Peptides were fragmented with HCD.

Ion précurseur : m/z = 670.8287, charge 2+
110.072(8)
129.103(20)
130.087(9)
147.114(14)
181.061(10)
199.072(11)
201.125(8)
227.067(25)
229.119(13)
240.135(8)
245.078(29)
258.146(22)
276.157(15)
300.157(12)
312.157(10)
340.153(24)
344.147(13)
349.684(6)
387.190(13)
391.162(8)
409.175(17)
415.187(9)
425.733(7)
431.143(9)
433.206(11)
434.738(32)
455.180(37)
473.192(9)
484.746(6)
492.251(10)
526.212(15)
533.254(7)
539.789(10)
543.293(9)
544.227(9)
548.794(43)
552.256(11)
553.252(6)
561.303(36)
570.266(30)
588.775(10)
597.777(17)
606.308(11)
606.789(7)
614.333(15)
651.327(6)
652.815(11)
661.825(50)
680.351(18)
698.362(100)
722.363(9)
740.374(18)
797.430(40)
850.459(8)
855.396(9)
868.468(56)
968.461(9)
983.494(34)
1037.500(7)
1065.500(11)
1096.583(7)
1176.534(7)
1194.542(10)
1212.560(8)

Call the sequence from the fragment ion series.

Since the precursor at m/z 670.8287 has charge 2+, its neutral mass is 1339.643 Da.

From a start of water plus a proton (19.018), the y ions read from the C-terminal end:
y1 147.114: +128.096 = K
y2 276.157: +129.043 = E
y4 561.303: +285.146 = a gap that could be E + R, or V + W
y5 698.362: +137.059 = H
y6 797.430: +99.068 = V
y7 868.468: +71.038 = A
y8 983.494: +115.026 = D
y9 1096.583: +113.089 = L/I
Gap between the last y ion and the whole peptide (MH+): 244.07 = a gap that could be D + E

b series | from N-terminus | start H+ (1.007):
b2 245.078: +244.071 = a gap that could be D + E, or M(+15.99) + P
b4 473.192: +228.114 = a gap that could be D + L/I, or E + V
b5 544.227: +71.035 = A
b ion 1065.500: +521.273 = a gap (residues unknown)
b ion 1194.542: +129.042 = E
How far from the last b ion to MH+ minus water? 128.10 = K

Together the steps give <gap 244.071>LDAVH<gap 285.146>EK, with each open stretch written as its mass. I and L are not distinguished.

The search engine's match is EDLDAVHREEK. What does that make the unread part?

ED accounts for the 244.071 gap (calc. 244.070).
RE accounts for the 285.146 gap (calc. 285.144).
The peptide's calculated mass is 1339.637 Da.

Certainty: 0.99
Interpreted peaks: y1 at 147.114, y2 at 276.157, y4 at 561.303, y5 at 698.362, y5^2 at 349.684, y6 at 797.430, y7 at 868.468, y7^2 at 434.738, y8 at 983.494, y8^2 at 492.251, y9 at 1096.583, y9^2 at 548.794, y10^2 at 606.308, b2 at 245.078, b4 at 473.192, b5 at 544.227, b9 at 1065.500, b9^2 at 533.254, b10 at 1194.542, b10^2 at 597.777, y1-18 at 129.103, y1-17 at 130.087, y2-18 at 258.146, y3-18 at 387.190, y4-18 at 543.293, y5-18 at 680.351, y7-18 at 850.459, y7-18^2 at 425.733, y9-18^2 at 539.789, b2-18 at 227.067, b3-18 at 340.153, b4-18 at 455.180, b5-18 at 526.212, b10-18 at 1176.534, b10-18^2 at 588.775, a9 at 1037.500, precursor-18^2 at 661.825, DL-28 internal at 201.125, DL internal at 229.119, LDA internal at 300.157, DLD internal at 344.147, DLDA internal at 415.187, HREE internal at 552.256, Imm-H at 110.072